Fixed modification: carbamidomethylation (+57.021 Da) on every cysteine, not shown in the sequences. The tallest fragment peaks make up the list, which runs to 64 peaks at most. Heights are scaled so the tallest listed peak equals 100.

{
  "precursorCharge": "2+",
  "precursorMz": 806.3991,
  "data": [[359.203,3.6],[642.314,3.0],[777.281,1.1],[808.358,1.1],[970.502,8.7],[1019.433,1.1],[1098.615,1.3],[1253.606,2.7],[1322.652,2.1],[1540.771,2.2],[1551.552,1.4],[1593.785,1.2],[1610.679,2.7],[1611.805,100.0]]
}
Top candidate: APESEKPAQSLDPSR
Estimated probability: 60%
Measured neutral mass: 1610.784 Da
What each peak is: 359.203 = y3; 970.502 = y9; 1540.771 = y14; 642.314 = b6; 1253.606 = b12; 1611.805 = parent

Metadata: Sample origin: Homo sapiens. Enzyme: trypsin. Mass spectrometer: timsTOF Pro. The peak lists were processed by MaxQuant, which moves fragments of known charge to their 1+ m/z.